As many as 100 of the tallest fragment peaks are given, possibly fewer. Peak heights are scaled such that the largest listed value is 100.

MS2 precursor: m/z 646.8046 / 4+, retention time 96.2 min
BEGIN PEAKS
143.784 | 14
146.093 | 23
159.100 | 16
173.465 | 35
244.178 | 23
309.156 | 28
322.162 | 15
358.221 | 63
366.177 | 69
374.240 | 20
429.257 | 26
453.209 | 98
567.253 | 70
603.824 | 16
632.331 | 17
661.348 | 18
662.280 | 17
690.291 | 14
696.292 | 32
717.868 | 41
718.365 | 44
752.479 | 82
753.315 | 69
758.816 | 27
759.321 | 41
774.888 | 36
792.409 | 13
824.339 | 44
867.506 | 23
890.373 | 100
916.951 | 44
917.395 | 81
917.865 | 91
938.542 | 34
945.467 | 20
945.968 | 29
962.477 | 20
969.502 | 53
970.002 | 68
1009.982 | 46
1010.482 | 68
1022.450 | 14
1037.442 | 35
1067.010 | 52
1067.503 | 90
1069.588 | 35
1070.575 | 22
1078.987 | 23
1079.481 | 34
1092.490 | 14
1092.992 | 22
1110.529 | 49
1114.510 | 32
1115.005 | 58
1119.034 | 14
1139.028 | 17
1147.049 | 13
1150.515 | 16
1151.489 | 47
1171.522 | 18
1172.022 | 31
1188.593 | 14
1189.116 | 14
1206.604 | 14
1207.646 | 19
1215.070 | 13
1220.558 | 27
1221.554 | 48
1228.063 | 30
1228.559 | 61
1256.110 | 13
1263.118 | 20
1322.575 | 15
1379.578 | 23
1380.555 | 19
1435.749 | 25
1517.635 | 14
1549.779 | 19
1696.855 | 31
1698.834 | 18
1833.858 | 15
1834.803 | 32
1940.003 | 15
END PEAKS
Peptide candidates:
1) QYGSNEGHFNNGGHMADIPLANLK (confident, 99%)
Formula: C111H166N34O36S
Calculated monoisotopic mass: 2583.1925 Da
Cleavages seen: 21 of 23
Taxon: Mus musculus
Peak annotations:
mz,ion
146.093,c1
244.178,z2
309.156,c2
358.221,z3
366.177,c3
374.240,y3
429.257,z4
453.209,c4
567.253,c5
603.824,z11(2+)
632.331,z12(2+)
690.291,c13(2+)
696.292,c6
717.868,z14(2+)
718.365,z14(2+) 13C
752.479,z7
753.315,c7
758.816,c14(2+)
759.321,c14(2+) 13C
774.888,z15(2+)
824.339,c15(2+)
867.506,z8
890.373,c8
916.951,z17(2+)
938.542,z9
945.467,z18(2+)
945.968,z18(2+) 13C
1009.982,z19(2+)
1010.482,z19(2+) 13C
1022.450,c19(2+)
1037.442,c9
1067.010,z20(2+)
1067.503,z20(2+) 13C
1069.588,z10
1078.987,c20(2+)
1079.481,c20(2+) 13C
1110.529,z21(2+)
1114.510,c21(2+)
1115.005,c21(2+) 13C
1139.028,z22(2+)
1151.489,c10
1171.522,c22(2+)
1172.022,c22(2+) 13C
1207.646,z11+H
1220.558,z23(2+)
1228.063,c23(2+)
1228.559,c23(2+) 13C
1379.578,c13
1549.779,z15+H
1696.855,z16+H

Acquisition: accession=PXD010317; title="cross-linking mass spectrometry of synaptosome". Source organism: Mus musculus. The sample: run type: fraction series; strain: C57BL/6; material: hippocampus; extract: synaptosome fraction; treatment: DSSO cross-linking; fraction: SCX fraction 18. The digesting enzyme was trypsin. Instrument: LTQ Orbitrap Elite, ETD.